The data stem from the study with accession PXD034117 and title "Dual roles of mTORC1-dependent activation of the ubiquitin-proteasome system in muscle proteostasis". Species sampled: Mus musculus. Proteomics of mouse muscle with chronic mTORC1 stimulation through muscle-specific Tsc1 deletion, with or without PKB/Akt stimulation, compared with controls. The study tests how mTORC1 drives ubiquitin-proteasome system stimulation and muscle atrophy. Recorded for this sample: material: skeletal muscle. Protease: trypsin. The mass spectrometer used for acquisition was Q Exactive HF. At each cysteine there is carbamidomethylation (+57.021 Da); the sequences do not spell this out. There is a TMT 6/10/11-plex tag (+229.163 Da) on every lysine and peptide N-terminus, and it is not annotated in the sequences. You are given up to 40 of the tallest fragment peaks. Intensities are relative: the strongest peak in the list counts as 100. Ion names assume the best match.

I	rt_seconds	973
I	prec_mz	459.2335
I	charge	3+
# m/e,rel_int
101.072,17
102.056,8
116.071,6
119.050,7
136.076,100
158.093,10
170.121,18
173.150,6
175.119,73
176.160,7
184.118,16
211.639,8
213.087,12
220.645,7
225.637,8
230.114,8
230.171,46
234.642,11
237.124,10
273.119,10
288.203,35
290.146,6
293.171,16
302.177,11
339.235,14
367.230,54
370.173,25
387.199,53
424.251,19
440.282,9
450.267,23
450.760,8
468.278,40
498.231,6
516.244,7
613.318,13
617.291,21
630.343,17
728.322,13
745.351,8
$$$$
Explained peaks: 101.07 [imm. Q]; 102.06 [imm. E]; 136.08 [imm. Y]; 158.09 [y1-NH3]; 175.12 [y1]; 184.12 [b1++]; 213.09 [internal PD]; 225.64 [b2-H2O++]; 230.11 [internal QT]; 230.17 [tag ion]; 234.64 [b2++]; 273.12 [y2-NH3]; 290.15 [y2]; 339.24 [a1]; 367.23 [b1]; 370.17 [y3-NH3]; 387.20 [y3]; 440.28 [a2]; 450.27 [b2-H2O]; 468.28 [b2]; 498.23 [y4-H2O]; 516.24 [y4]; 617.29 [y5]; 728.32 [y6-NH3]; 745.35 [y6]
Best match: HTYQTEPDR
Match confidence: very strong, 99%
Other possibilities: nothing close
Mods: only the fixed ones
Elemental formula: C56[13C]4H91N16[15N]O20
Monoisotopic mass: 1374.6731 Da
Error: +4.1 ppm
Protein: AMP deaminase 3 (Ampd3, O08739)
Taxon: Mus musculus
Observed mass: 1374.679 Da
Order not fixed by the main ion series: none